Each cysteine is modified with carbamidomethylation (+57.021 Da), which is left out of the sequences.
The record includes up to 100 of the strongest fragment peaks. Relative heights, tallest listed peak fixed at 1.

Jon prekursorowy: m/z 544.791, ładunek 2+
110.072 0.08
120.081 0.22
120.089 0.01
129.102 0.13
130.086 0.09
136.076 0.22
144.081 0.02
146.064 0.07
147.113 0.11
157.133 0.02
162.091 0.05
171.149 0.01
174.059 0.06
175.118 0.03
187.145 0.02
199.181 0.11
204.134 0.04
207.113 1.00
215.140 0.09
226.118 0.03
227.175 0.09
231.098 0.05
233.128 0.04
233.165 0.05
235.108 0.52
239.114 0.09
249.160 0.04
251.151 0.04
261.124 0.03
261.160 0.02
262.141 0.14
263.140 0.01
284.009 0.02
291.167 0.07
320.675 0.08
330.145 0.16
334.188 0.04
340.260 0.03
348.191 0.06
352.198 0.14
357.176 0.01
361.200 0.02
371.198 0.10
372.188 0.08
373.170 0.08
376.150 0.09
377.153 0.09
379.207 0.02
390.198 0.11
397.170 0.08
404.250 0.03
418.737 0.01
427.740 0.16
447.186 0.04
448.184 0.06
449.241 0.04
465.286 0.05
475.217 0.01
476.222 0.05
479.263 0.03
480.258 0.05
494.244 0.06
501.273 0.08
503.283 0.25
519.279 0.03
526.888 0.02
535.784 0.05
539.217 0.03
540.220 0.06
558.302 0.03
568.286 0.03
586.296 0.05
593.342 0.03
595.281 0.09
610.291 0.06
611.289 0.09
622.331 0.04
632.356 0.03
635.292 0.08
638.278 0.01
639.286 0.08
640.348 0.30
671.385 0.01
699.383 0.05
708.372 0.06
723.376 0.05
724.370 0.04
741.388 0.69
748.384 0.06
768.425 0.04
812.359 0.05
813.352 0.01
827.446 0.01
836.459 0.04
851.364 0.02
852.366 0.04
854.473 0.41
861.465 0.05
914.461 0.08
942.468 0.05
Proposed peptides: {"SFITHLQDK": 0.99}
Elemental formula: C49H77N13O15 | Theoretical neutral mass: 1087.5662 Da | Bonds covered: 8 of 8 | Neutral mass: 1087.567 Da | Order not fixed by the main ion series: none
Annotated peaks:
207.113 a(2)
741.388 y(6)
235.108 b(2)
854.473 y(7)
503.283 y(4)
120.081 imm(F)
427.740 y(7)++
352.198 internal-ITH
262.141 y(2)
129.102 y(1)-H2O
390.198 y(3)
147.113 y(1)
371.198 y(6)++
239.114 internal-TH
215.140 internal-IT
130.086 y(1)-NH3
373.170 y(3)-NH3
110.072 imm(H)
501.273 y(8)++
320.675 y(5)++
372.188 y(3)-H2O
348.191 b(3)
480.258 internal-THLQ
723.376 y(6)-H2O
535.784 parent-H2O++
699.383 b(6)
586.296 b(5)
233.165 internal-FI-CO
942.468 b(8)
836.459 y(7)-H2O
334.188 internal-ITH-H2O
449.241 b(4)
724.370 y(6)-NH3
251.151 internal-HL
622.331 y(5)-H2O
558.302 a(5)
568.286 b(5)-H2O
379.207 internal-HLQ
187.145 internal-IT-CO
261.160 internal-FI
671.385 a(6)
827.446 b(7)
418.737 y(7)-H2O++
357.176 internal-LQD

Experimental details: The sample is from Homo sapiens. How were the ions fragmented? By HCD.